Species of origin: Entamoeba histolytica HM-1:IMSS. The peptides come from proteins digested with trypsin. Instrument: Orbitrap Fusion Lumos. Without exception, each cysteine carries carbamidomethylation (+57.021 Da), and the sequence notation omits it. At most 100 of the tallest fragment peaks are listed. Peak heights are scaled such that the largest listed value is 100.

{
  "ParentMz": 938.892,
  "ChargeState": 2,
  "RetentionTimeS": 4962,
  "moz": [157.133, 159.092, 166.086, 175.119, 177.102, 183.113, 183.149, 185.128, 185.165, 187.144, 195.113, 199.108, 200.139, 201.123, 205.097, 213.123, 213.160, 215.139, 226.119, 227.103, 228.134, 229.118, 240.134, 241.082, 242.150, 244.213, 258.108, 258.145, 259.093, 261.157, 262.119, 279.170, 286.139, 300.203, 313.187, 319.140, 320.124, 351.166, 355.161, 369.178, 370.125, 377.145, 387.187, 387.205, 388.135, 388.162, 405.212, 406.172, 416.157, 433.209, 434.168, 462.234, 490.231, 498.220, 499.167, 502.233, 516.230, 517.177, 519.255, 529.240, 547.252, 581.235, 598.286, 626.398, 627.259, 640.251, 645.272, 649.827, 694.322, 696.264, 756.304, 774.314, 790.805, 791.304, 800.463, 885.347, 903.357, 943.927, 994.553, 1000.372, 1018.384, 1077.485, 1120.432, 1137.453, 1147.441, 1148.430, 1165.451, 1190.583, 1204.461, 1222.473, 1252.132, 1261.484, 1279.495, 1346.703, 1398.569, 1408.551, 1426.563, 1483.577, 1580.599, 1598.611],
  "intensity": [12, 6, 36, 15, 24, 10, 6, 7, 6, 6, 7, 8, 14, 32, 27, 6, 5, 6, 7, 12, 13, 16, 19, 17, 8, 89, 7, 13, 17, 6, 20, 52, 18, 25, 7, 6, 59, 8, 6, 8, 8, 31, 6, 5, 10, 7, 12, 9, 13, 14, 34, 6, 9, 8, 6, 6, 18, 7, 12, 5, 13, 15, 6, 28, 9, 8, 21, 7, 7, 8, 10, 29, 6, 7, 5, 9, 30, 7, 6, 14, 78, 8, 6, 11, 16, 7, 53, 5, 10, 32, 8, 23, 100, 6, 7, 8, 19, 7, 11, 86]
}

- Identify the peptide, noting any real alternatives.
  1) KEEEEEEDFGGFGDLF - good
2) EKEEEEEDFGGFGDLF - speculative
These differ by one swap of neighbours.

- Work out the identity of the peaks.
  166.086 = y1, 177.102 = FG-CO internal, 201.123 = DL-CO internal, 205.097 = FG internal, 229.118 = DL internal, 240.134 = b2-H2O, 241.082 = EE-H2O internal, 258.145 = b2, 259.093 = EE internal, 262.119 = FGG internal, 279.170 = y2, 286.139 = GDL internal, 319.140 = GGFG internal, 320.124 = DFG internal, 369.178 = b3-H2O, 370.125 = EEE-H2O internal, 377.145 = DFGG internal, 387.187 = b3, 388.135 = EEE internal, 433.209 = y4-H2O, 498.220 = b4-H2O, 516.230 = b4, 517.177 = EEEE internal, 598.286 = y5, 627.259 = b5-H2O, 640.251 = b11 2+, 645.272 = b5, 694.322 = y7-H2O, 756.304 = b6-H2O, 774.314 = b6, 790.805 = b14-H2O 2+, 791.304 = b14-NH3 2+, 885.347 = b7-H2O, 903.357 = b7, 1000.372 = b8-H2O, 1018.384 = b8, 1137.453 = a9, 1147.441 = b9-H2O, 1148.430 = b9-NH3, 1165.451 = b9, 1204.461 = b10-H2O, 1222.473 = b10, 1261.484 = b11-H2O, 1279.495 = b11, 1398.569 = a12, 1408.551 = b12-H2O, 1426.563 = b12, 1483.577 = b13, 1580.599 = b14-H2O, 1598.611 = b14